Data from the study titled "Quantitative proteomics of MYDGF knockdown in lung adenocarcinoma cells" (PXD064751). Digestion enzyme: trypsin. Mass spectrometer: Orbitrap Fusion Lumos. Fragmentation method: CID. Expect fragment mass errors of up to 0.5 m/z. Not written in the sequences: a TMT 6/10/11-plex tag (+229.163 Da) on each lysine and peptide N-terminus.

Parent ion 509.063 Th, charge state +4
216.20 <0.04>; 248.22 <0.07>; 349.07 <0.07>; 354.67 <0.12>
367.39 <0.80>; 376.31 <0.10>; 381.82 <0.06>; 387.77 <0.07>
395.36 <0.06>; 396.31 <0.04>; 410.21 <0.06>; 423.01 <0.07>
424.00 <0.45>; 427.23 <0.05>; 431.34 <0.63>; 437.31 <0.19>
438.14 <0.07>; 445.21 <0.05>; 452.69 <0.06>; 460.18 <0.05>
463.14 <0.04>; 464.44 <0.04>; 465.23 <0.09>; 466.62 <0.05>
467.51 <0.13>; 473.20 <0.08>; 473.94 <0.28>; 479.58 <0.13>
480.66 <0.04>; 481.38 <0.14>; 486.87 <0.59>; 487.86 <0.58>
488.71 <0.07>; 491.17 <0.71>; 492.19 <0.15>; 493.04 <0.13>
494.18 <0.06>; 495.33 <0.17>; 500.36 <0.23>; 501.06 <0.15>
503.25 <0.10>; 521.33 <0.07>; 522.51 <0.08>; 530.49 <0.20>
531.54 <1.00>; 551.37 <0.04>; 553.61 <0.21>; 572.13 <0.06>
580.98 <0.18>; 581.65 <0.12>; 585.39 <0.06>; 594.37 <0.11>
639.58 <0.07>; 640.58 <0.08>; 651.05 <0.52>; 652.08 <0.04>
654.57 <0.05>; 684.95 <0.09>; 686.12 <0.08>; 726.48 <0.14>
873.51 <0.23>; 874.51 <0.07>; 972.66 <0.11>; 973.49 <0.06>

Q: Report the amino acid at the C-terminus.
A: K, lysine.

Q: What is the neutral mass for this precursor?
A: 2032.223 Da = 4 × (m/z − 1.00728).

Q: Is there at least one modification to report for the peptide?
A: No reportable modification.

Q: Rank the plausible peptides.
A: FWYFVSQLKK
Confidence: confident, 99%
Could also be: none in contention

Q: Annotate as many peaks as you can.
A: 376.31 = y1, 367.39 = y2++, 424.00 = y3++, 531.54 = y5++, 580.98 = y6++, 654.57 = y7++, 491.17 = y8+++, 726.48 = b3, 873.51 = b4, 972.66 = b5, 486.87 = b5++, 530.49 = b6++, 594.37 = b7++, 651.05 = b8++, 874.51 = b4 isotope, 973.49 = b5 isotope

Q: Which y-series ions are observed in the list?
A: y1, y2, y3, y5, y6, y7 and y8.

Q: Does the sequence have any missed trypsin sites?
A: Yes, 1; the enzyme did not cut after K9.

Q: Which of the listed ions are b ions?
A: b3, b4, b5, b6, b7 and b8.